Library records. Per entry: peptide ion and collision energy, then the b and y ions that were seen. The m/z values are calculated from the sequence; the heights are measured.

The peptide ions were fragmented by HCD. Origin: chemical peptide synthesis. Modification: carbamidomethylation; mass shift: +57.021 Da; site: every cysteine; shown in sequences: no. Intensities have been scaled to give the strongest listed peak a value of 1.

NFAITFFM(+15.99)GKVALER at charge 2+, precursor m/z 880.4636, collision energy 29
175.119 [0.28] [y(1)]
262.119 [0.59] [b(2)]
304.162 [0.06] [y(2)]
333.156 [1.00] [b(3)]
446.240 [0.13] [b(4)]
488.283 [0.10] [y(4)]
533.789 [0.06] [y(9)++]
547.287 [0.08] [b(5)]
587.351 [0.13] [y(5)]
607.324 [0.08] [y(10)++]
657.847 [0.17] [y(11)++]
714.389 [0.11] [y(12)++]
715.446 [0.06] [y(6)]
749.908 [0.27] [y(13)++]
772.468 [0.19] [y(7)]
823.442 [0.09] [y(14)++]
919.503 [0.15] [y(8)]
1066.571 [0.24] [y(9)]
1173.576 [0.06] [b(10)]
1213.640 [0.24] [y(10)]
1314.688 [0.67] [y(11)]
1427.771 [0.14] [y(12)]
1498.809 [0.10] [y(13)]

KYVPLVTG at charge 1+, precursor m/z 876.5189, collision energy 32
177.087 [0.05] [y(2)]
276.155 [0.17] [y(3)]
292.166 [0.05] [b(2)]
391.234 [0.44] [b(3)]
486.292 [1.00] [y(5)]
488.287 [0.04] [b(4)]
585.361 [0.14] [y(6)]
601.371 [0.23] [b(5)]
700.439 [0.40] [b(6)]
801.487 [0.08] [b(7)]

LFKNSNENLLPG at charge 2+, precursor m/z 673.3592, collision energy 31
173.092 [1.00] [y(2)]
261.160 [0.02] [b(2)]
286.176 [0.04] [y(3)]
474.233 [0.07] [b(8)++]
503.298 [0.01] [b(4)]
530.775 [0.05] [b(9)++]
833.415 [0.03] [b(7)]
947.458 [0.06] [b(8)]
1060.542 [0.08] [b(9)]
1173.626 [0.10] [b(10)]

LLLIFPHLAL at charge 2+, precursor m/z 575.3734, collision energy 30
132.102 [0.07] [y(1)]
203.139 [0.02] [y(2)]
227.175 [1.00] [b(2)]
340.259 [0.34] [b(3)]
453.282 [0.16] [y(4)]
453.344 [0.04] [b(4)]
462.289 [0.06] [y(8)++]
550.335 [0.50] [y(5)]
697.403 [0.39] [y(6)]
810.487 [0.27] [y(7)]
923.571 [0.48] [y(8)]
1036.655 [0.07] [y(9)]

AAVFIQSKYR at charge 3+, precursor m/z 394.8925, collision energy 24
143.081 [0.21] [b(2)]
175.119 [0.02] [y(1)]
242.150 [0.07] [b(3)]
338.182 [0.04] [y(2)]
341.188 [0.09] [y(5)++]
389.218 [0.04] [b(4)]
397.730 [0.38] [y(6)++]
466.277 [0.03] [y(3)]
471.264 [1.00] [y(7)++]
520.798 [0.80] [y(8)++]
553.309 [0.25] [y(4)]
556.317 [0.24] [y(9)++]
681.368 [0.42] [y(5)]
794.452 [0.24] [y(6)]
941.520 [0.07] [y(7)]

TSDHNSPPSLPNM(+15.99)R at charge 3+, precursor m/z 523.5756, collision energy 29
175.119 [0.03] [y(1)]
267.129 [0.43] [y(4)++]
321.628 [0.03] [b(6)++]
323.671 [0.03] [y(5)++]
370.154 [0.11] [b(7)++]
415.713 [0.03] [y(7)++]
418.680 [0.07] [b(8)++]
436.197 [0.07] [y(3)]
441.173 [0.01] [b(4)]
462.196 [0.06] [b(9)++]
464.239 [0.08] [y(8)++]
518.738 [0.01] [b(10)++]
533.250 [1.00] [y(4)]
555.216 [0.07] [b(5)]
642.248 [0.35] [b(6)]
646.334 [0.08] [y(5)]
733.366 [0.15] [y(6)]
739.301 [0.06] [b(7)]
830.419 [0.14] [y(7)]
923.385 [0.14] [b(9)]
1036.469 [0.04] [b(10)]